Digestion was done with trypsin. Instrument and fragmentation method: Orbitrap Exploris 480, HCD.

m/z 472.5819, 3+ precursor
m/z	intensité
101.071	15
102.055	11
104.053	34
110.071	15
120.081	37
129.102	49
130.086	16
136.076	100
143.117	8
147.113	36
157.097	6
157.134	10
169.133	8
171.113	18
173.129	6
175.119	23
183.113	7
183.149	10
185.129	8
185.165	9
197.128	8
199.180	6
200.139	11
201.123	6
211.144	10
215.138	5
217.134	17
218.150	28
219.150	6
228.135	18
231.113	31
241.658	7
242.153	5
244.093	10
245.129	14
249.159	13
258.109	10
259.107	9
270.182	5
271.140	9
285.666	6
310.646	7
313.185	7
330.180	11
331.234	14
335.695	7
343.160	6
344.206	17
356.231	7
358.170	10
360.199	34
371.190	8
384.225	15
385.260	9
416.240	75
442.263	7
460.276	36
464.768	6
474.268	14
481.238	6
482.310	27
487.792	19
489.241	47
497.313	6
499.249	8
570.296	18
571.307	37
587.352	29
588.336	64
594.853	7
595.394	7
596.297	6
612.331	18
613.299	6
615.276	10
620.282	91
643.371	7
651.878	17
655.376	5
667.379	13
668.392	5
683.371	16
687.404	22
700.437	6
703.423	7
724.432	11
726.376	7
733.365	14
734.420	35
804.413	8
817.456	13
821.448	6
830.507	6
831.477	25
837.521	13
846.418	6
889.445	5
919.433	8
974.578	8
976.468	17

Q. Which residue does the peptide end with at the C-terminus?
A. R = arginine.

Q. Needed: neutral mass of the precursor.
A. 1414.724 Da, the result of (m/z minus 1.00728) times 3.

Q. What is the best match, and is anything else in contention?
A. LGAAAIDAIMEGQR
ID confidence: 99%

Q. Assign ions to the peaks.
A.
| m/z | ion |
|---|---|
| 101.071 | immonium Q |
| 102.055 | immonium E |
| 104.053 | immonium M |
| 143.117 | a2 |
| 171.113 | b2 |
| 175.119 | y1 |
| 242.153 | b3 |
| 245.129 | y4^2 |
| 271.140 | int. GAAA |
| 310.646 | y5^2 |
| 313.185 | b4 |
| 356.231 | a5 |
| 360.199 | y3 |
| 371.190 | int. AAID |
| 384.225 | b5 |
| 489.241 | y4 |
| 497.313 | b6 |
| 612.331 | b7 |
| 620.282 | y5 |
| 655.376 | a8 |
| 683.371 | b8 |
| 733.365 | y6 |
| 804.413 | y7 |
| 919.433 | y8 |